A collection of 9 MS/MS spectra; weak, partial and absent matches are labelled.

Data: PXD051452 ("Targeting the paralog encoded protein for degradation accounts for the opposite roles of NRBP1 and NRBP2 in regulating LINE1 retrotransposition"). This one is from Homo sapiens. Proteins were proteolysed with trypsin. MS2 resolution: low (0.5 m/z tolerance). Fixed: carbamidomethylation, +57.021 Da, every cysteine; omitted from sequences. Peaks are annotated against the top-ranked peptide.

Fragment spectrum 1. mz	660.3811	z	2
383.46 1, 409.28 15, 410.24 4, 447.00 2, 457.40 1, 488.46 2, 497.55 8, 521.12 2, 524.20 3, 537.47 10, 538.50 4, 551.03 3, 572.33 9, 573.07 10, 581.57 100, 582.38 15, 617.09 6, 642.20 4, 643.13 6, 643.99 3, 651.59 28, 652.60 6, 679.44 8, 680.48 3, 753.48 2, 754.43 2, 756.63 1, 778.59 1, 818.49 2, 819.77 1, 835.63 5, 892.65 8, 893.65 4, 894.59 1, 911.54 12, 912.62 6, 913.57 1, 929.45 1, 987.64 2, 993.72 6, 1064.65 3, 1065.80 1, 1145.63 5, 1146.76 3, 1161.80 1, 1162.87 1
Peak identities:
409.28 → y3 +PHR
537.47 → y4 +K
679.44 → y5 +K(me)
835.63 → y7 +GV
892.65 → y8 +G
447.00 → y8 2+
993.72 → y9 +T
497.55 → y9 2+
1064.65 → y10 +A
581.57 → y11 2+ +P
617.09 → y12 2+ +A
911.54 → b10
1145.63 → b12 +PH
818.49 → y7-NH3
572.33 → y11-H2O 2+
524.20 → b7-H2O
651.59 → prec-H2O 2+
538.50 → y4 13C
680.48 → y5 13C
912.62 → b10 13C
1065.80 → y10 13C
1146.76 → b12 13C
Best hit: SAPATGGVK(me)KPHR
Confidence: 60%
Other candidates: SAPATGGVKK(me)PHR, probability 30%
Measured neutral mass: 1318.748 Da

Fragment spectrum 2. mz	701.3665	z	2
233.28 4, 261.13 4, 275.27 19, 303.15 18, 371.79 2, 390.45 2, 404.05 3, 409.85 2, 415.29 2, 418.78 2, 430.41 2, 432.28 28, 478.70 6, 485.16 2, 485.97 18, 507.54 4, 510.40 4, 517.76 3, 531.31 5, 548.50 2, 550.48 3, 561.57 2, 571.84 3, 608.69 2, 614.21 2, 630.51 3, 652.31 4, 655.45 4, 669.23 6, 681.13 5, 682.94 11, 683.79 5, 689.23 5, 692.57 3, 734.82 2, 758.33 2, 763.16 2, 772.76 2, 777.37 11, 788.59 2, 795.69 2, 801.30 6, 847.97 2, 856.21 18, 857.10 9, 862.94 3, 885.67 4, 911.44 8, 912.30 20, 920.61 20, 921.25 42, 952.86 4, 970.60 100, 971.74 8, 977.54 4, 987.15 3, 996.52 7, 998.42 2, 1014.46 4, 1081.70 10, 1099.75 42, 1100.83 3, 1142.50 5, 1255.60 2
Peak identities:
630.51 → y5
970.60 → y8 +PDQ
485.97 → y8 2+
1099.75 → y9 +E
550.48 → y9 2+
303.15 → b2 +(+26)-LY
432.28 → b3 +E
885.67 → b7
1142.50 → b9 +QE
1255.60 → b10 +L
1081.70 → y9-H2O
996.52 → b8-NH3
275.27 → a2
692.57 → prec-H2O 2+
971.74 → y8 13C
1100.83 → y9 13C
Best hit: (+26)-LYEPDQLQELK
Confidence: 70%
Other candidates: none of these, probability 30%
Measured neutral mass: 1400.718 Da

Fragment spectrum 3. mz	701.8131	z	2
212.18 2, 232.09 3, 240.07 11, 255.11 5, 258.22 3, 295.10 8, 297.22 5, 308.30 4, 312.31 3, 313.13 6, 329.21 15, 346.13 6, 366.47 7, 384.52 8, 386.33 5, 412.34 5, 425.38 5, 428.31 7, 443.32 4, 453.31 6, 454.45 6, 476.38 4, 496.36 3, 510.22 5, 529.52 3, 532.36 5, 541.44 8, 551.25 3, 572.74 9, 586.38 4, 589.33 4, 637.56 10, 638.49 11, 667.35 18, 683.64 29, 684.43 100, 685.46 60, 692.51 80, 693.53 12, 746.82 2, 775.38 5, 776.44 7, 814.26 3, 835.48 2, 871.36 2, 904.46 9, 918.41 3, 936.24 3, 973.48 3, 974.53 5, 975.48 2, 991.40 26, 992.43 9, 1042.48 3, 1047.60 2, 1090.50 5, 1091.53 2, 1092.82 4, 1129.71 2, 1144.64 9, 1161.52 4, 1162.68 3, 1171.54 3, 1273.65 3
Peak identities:
232.09 → y2 +GR
532.36 → y5 +GNE
589.33 → y6 +G
775.38 → y8 +DA
904.46 → y9 +E
991.40 → y10 +S
496.36 → y10 2+
1090.50 → y11 +V
1161.52 → y12 +A
313.13 → b3 +(ac)-AQA
412.34 → b4 +V
814.26 → b8
871.36 → b9 +G
1042.48 → b11 +GN
1171.54 → b12 +E
973.48 → y10-H2O
295.10 → b3-H2O
572.74 → y12-H2O 2+ or y12-NH3 2+
692.51 → prec-H2O 2+
992.43 → y10 13C
1091.53 → y11 13C
1162.68 → y12 13C
Best hit: (ac)-AQAVSEDAGGNEGR
Confidence: 85%
Other candidates: none of these, probability 15%
Molecular formula: C54H87N19O25 | Precursor mass error: -0.3 ppm | Measured neutral mass: 1401.612 Da

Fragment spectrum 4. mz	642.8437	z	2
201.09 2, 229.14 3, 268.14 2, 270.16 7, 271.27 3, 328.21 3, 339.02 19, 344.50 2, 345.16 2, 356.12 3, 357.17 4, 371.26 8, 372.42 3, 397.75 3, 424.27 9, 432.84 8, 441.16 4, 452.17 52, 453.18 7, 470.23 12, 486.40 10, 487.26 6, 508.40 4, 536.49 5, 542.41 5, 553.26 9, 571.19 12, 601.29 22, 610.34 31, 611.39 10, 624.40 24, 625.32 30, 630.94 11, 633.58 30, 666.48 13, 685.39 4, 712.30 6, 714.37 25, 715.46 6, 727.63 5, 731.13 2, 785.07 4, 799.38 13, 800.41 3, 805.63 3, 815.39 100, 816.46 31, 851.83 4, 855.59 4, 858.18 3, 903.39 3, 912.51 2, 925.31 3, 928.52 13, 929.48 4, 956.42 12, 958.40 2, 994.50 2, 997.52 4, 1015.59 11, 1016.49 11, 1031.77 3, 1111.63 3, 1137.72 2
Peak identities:
371.26 → y3 +PVR
486.40 → y4 +D
601.29 → y5 +D
714.37 → y6 +I
815.39 → y7 +T
928.52 → y8 +I
1015.59 → y9 +S
508.40 → y9 2+
270.16 → b3 +(+26)-SGV
357.17 → b4 +S
470.23 → b5 +I
571.19 → b6 +T
799.38 → b8 +ID
997.52 → y9-H2O
339.02 → b4-H2O
452.17 → b5-H2O
553.26 → b6-H2O
666.48 → b7-H2O
633.58 → prec-H2O 2+
453.18 → b5-H2O 13C
715.46 → y6 13C
800.41 → b8 13C
816.46 → y7 13C
929.48 → y8 13C
Best hit: (+26)-SGVSITIDDPVR
Confidence: 90%
Precursor mass error: +0.6 ppm | Measured neutral mass: 1283.673 Da

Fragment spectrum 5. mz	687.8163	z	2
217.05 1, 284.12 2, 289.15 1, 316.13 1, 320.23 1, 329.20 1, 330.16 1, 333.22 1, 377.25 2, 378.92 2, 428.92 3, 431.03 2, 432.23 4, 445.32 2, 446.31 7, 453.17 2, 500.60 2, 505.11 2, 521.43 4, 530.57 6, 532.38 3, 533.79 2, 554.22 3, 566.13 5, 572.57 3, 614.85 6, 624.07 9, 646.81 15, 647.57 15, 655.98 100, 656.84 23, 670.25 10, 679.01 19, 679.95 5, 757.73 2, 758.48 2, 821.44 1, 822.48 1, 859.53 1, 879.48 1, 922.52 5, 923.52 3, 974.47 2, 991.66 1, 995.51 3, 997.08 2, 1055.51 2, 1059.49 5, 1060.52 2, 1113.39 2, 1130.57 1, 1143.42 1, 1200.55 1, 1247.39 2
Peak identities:
432.23 → y4
922.52 → y9
1059.49 → y10 +H
530.57 → y10 2+
453.17 → b4
554.22 → b5 +T
1200.55 → b12
521.43 → y10-H2O 2+
679.01 → prec-H2O 2+
923.52 → y9 13C
1060.52 → y10 13C
Best hit: (ac)-MAAHTM(ox)GNATVGR
Confidence: 80%
Other candidates: none of these, probability 20%
Measured neutral mass: 1373.618 Da

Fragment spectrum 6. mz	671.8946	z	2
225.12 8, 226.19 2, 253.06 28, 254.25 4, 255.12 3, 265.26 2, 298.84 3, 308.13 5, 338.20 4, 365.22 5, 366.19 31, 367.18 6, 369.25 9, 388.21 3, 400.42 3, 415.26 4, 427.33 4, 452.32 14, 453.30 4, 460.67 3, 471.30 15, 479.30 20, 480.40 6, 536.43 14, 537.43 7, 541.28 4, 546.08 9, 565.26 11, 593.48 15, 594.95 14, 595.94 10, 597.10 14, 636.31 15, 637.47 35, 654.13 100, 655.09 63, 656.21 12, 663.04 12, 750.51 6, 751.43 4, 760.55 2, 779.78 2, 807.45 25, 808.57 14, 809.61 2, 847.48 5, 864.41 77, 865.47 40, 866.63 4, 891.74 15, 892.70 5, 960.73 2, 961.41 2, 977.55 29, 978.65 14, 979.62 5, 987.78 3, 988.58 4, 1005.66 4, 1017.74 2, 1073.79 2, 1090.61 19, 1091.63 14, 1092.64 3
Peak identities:
452.32 → y3 +NYR
565.26 → y4 +I
807.45 → y7 +GAN
864.41 → y8 +G
977.55 → y9 +L
1090.61 → y10 +I
546.08 → y10 2+
253.06 → b2 +(+26)-LL
366.19 → b3 +I
479.30 → b4 +L
536.43 → b5 +G
593.48 → b6 +G
891.74 → b9 +ANI
1005.66 → b10 +N
847.48 → y8-NH3
760.55 → b8-H2O
987.78 → b10-H2O
988.58 → b10-NH3
225.12 → a2
663.04 → prec-H2O 2+
367.18 → b3 13C
453.30 → y3 13C
480.40 → b4 13C
808.57 → y7 13C
865.47 → y8 13C
892.70 → b9 13C
978.65 → y9 13C
1091.63 → y10 13C
Best hit: (+26)-LLILGGANINYR
Confidence: 85%
Other candidates: none of these, probability 15%
Precursor mass error: -1.7 ppm | Measured neutral mass: 1341.775 Da

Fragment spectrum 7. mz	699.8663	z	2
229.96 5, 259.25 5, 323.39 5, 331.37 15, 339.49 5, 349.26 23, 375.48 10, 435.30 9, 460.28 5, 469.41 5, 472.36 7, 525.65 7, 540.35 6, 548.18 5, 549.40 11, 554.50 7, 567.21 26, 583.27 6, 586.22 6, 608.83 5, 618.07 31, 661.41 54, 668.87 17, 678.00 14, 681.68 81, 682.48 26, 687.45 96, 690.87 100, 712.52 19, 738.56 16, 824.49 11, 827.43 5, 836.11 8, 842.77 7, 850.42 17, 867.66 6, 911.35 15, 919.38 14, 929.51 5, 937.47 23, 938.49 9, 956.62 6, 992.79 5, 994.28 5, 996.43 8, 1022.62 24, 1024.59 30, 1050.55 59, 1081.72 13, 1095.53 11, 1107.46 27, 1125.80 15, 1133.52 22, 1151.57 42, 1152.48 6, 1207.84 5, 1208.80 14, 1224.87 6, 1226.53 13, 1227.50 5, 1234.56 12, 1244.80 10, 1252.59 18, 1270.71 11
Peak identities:
349.26 → y3 +TTK
549.40 → y5 +SI
712.52 → y6 +Y
827.43 → y7 +D
956.62 → y8 +E
687.45 → b5
850.42 → b6 +Y
937.47 → b7 +S
1050.55 → b8 +I
1151.57 → b9 +T
1252.59 → b10 +T
1095.53 → y9-NH3
919.38 → b7-H2O
1133.52 → b9-H2O
1234.56 → b10-H2O
259.25 → a2
690.87 → prec-H2O 2+
1152.48 → b9 13C
Best hit: (+26)-IFREDYSITTK
Confidence: 80%
Other candidates: none of these, probability 20%
Measured neutral mass: 1397.718 Da

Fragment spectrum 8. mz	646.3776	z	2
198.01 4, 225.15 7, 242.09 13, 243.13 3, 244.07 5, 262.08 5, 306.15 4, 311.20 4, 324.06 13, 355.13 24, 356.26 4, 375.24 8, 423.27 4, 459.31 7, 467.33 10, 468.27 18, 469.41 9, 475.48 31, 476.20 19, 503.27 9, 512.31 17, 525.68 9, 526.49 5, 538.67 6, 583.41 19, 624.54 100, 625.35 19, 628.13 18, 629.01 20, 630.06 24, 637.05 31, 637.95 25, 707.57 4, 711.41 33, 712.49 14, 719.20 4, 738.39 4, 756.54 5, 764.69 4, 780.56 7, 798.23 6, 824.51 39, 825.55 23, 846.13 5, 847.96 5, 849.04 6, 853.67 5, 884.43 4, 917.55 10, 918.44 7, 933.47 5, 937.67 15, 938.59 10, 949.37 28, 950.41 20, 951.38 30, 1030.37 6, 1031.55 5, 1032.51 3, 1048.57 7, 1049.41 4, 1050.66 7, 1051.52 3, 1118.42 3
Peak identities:
262.08 → y2 +SR
375.24 → y3 +L
512.31 → y4 +H
583.41 → y5 +A
711.41 → y6 +Q
824.51 → y7 +L
937.67 → y8 +L
1050.66 → y9 +L
242.09 → b2 +(+26)-TN
355.13 → b3 +L
468.27 → b4 +L
780.56 → b7 +LQA
917.55 → b8 +H
244.07 → y2-H2O
225.15 → b2-NH3
637.05 → prec-H2O 2+
712.49 → y6 13C
825.55 → y7 13C
918.44 → b8 13C
938.59 → y8 13C
1051.52 → y9 13C
Best hit: (+26)-TNLLLQAHLSR
Confidence: 80%
Other candidates: none of these, probability 20%
Measured neutral mass: 1290.741 Da

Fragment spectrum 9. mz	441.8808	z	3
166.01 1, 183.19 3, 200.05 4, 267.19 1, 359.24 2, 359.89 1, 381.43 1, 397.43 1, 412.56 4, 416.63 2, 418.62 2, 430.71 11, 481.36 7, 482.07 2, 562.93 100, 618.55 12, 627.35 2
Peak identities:
481.36 → y8 2+
562.93 → y9 2+ +Y
200.05 → b2 +AQ
618.55 → y10-NH3 2+
183.19 → b2-NH3
Best hit: AQYEDIAN(deam)RSR
Confidence: 95%
Molecular formula: C54H86N18O21 | Precursor mass error: -0.7 ppm | Measured neutral mass: 1322.621 Da